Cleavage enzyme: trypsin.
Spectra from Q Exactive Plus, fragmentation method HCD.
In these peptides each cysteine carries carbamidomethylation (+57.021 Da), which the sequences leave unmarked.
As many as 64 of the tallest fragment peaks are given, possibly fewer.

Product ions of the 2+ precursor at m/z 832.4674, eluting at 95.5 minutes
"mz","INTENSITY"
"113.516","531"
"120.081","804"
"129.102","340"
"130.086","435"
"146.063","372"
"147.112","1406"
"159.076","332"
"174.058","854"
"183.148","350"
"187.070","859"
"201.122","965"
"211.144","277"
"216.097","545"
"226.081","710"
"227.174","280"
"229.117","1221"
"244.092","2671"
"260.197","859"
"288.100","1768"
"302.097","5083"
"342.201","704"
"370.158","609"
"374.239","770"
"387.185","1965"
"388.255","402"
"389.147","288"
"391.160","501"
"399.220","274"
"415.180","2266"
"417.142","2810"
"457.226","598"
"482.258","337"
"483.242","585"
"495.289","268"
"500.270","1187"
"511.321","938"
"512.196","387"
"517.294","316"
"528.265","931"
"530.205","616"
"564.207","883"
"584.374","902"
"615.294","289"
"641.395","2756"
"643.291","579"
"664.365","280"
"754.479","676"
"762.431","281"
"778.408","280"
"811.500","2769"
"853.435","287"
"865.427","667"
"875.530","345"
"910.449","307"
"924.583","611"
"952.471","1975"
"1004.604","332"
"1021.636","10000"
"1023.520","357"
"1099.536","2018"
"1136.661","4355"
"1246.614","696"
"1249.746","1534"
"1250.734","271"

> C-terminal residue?
Lysine (K)

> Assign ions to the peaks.
147.112 y1 +K | 260.197 y2 +L | 374.239 y3 +N | 584.374 y5 +PI | 641.395 y6 +G | 754.479 y7 +L | 811.500 y8 +G | 924.583 y9 +L | 1021.636 y10 +P | 511.321 y10++ | 1136.661 y11 +D | 1249.746 y12 +L | 187.070 b2 +GE | 302.097 b3 +D | 415.180 b4 +L | 528.265 b5 +L | 643.291 b6 +D | 910.449 b9 +PLG | 129.102 y1-H2O | 130.086 y1-NH3 | 1004.604 y10-NH3 | 159.076 a2 | 387.185 a4 | 500.270 a5 | 615.294 a6 | 183.148 int. PL-CO | 201.122 int. DL-CO | 211.144 int. PL | 227.174 int. LL | 229.117 int. DL | 342.201 int. DLL | 457.226 int. DLLD

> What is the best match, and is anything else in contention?
* GEDLLDPLGLGPINLK - near certain

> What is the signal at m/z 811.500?
The peak at m/z 811.500 is assigned to y8, which represents the last 8 residues (GLGPINLK), charge 1+.

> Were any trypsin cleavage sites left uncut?
No site was missed.

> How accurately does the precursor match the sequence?
The calculated m/z equals 832.4669; accordingly, the error equals +0.6 ppm.

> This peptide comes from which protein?
Exocyst complex component SEC5 (Mp_4g01630, A0AAF6B586), residues 163 to 178; it is shared, with other genes numbering 1.